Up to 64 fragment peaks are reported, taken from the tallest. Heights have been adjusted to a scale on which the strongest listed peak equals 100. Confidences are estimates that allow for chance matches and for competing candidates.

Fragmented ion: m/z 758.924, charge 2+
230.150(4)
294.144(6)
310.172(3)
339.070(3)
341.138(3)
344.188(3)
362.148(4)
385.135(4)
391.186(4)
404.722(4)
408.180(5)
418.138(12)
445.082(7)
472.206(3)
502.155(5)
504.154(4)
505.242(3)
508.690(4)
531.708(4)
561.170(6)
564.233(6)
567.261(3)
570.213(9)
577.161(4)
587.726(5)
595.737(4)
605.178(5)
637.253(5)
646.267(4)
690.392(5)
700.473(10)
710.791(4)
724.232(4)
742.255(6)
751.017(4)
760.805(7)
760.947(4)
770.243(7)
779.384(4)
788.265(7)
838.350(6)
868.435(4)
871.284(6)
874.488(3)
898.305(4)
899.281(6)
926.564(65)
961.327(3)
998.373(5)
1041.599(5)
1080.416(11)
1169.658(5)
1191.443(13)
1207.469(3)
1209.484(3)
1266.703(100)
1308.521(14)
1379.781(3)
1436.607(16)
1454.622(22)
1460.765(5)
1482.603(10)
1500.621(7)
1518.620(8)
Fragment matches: y6 (700.473); y8 (926.564); y9 (1041.599); y11 (1169.658); y12 (1266.703); y13 (1379.781); y13 2+ (690.392)
ID: HLPGADPELVLLSR (probable)
Matched intensity: 37% | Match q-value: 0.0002 | Protein: Selenoprotein M (Selenom, Q8VHC3) | Residues: 74-87 | Precursor neutral mass: 1515.833 Da

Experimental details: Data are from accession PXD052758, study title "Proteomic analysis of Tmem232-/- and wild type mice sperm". This one is from Mus musculus. Digestion was done with trypsin. Which instrument? timsTOF Pro. Fragment m/z values are singly charged equivalents where a charge could be assigned, and as recorded otherwise.